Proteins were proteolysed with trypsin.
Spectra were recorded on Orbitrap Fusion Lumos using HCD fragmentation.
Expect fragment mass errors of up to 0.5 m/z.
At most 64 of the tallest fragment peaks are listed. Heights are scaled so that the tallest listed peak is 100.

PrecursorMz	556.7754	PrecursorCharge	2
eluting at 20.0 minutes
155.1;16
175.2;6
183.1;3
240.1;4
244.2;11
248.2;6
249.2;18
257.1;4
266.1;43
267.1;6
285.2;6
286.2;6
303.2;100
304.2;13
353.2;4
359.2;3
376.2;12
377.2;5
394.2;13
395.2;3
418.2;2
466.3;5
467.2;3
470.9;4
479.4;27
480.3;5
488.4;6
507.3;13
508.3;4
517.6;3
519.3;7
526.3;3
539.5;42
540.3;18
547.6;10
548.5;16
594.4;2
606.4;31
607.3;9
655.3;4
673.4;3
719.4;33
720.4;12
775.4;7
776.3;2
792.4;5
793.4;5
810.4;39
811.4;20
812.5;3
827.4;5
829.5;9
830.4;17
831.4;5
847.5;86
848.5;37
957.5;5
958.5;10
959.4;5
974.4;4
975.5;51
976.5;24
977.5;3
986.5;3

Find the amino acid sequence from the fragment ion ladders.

The precursor ion (m/z 556.7754, charge 2+) has a neutral mass of 1111.536 Da.

y fragments, read from the C-terminus, starting with one water and one proton (19.018):
y1 175.2: +156.2 = R
y2 303.2: +128.0 = K/Q
y3 418.2: +115.0 = D
y4 519.3: +101.1 = T
y5 606.4: +87.1 = S
y6 719.4: +113.0 = L/I
y7 847.5: +128.1 = K/Q
y8 975.5: +128.0 = K/Q
Spacing between the final y ion and MH+: 137.0 = H

Reading the b ions from the N-terminus, with a proton (1.007) as the start:
b2 266.1: +265.1 = a gap, perhaps H + K/Q
b3 394.2: +128.1 = K/Q
b4 507.3: +113.1 = L/I
b5 594.4: +87.1 = S
b7 810.4: +216.0 = a gap, perhaps C + L/I, or D + T, or E + S
The whole peptide (MH+ - H2O) lies 284.1 above the last b ion, matching a gap, perhaps F + H, or H + M(+15.99), or K/Q + R

Assigned peptide HQQISTDQR, theoretical mass 1111.537 Da. These steps cannot tell L from I or K from Q.

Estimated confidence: secure, 99%
Labelled peaks: 175.2 y1, 248.2 b2-H2O, 249.2 b2-NH3, 266.1 b2, 285.2 y2-H2O, 286.2 y2-NH3, 303.2 y2, 376.2 b3-H2O, 394.2 b3, 395.2 b3 isotope, 418.2 y3, 479.4 y8-H2O++ or a4, 488.4 y8++, 507.3 b4, 508.3 b4 isotope, 519.3 y4, 547.6 precursor-H2O++, 594.4 b5, 606.4 y5, 607.3 y5 isotope, 719.4 y6, 720.4 y6 isotope, 792.4 b7-H2O, 810.4 b7, 811.4 b7 isotope, 829.5 y7-H2O, 830.4 y7-NH3, 831.4 y7-NH3 isotope, 847.5 y7, 848.5 y7 isotope, 957.5 y8-H2O, 958.5 y8-NH3, 959.4 y8-NH3 isotope, 975.5 y8, 976.5 y8 isotope